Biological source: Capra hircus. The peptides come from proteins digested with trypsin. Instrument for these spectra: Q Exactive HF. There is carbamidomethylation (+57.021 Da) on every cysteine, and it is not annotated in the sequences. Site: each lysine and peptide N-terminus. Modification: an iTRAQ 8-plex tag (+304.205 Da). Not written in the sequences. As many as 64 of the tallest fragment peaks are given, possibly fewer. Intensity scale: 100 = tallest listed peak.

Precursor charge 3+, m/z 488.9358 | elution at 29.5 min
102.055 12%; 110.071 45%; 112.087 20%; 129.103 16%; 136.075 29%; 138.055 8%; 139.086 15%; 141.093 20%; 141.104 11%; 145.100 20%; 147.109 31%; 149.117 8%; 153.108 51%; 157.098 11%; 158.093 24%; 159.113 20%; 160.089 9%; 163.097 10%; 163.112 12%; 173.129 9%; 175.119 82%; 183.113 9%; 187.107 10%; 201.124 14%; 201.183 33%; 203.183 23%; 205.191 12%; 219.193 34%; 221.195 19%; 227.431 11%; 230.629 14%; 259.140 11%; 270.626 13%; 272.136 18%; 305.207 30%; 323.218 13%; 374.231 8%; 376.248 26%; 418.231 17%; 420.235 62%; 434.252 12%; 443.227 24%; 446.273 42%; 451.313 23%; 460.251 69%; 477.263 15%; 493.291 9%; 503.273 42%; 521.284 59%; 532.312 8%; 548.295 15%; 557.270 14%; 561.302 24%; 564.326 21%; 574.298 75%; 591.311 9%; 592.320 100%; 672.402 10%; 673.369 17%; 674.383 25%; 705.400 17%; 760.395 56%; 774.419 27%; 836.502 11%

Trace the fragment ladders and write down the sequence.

Precursor m/z 488.9358, charge 3+, neutral mass 1463.786 Da.

From the C-terminus, the y series, with water plus one proton (19.018) as its origin:
y1 175.119: +156.101 = R
y? 460.251: +285.132 = a gap, perhaps E + R, or V + W
y? 574.298: +114.047 = N
y? 673.369: +99.071 = V
y? 760.395: +87.026 = S
Spacing between the final y ion and MH+: 704.40 = a stretch of undetermined residues

b series, read from the N-terminus, beginning at a proton (1.007):
b1 420.235: +419.228 = D with the terminal +304.21
b2 521.284: +101.049 = T
b3 592.320: +71.036 = A
b4 705.400: +113.080 = L/I

Partial sequence: DTALSVN{285.132}R. Any L could be I.

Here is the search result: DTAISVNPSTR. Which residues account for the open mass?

285.132 Da is PST, whose residues add up to 285.132.
The peptide's calculated mass is 1463.789 Da.

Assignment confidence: firm, 99%
Marked peaks: 175.119 [y1]; 460.251 [y4]; 230.629 [y4^2]; 574.298 [y5]; 673.369 [y6]; 760.395 [y7]; 420.235 [b1]; 521.284 [b2]; 592.320 [b3]; 705.400 [b4]; 158.093 [y1-17]; 259.140 [y2-17]; 443.227 [y4-17]; 557.270 [y5-17]; 503.273 [b2-18]; 774.419 [b5-18]; 493.291 [a2]; 564.326 [a3]; 159.113 [internal SV-28]; 173.129 [internal IS-28]; 183.113 [internal IS-18]; 187.107 [internal SV]; 201.124 [internal IS]; 112.087 [Imm-R-17]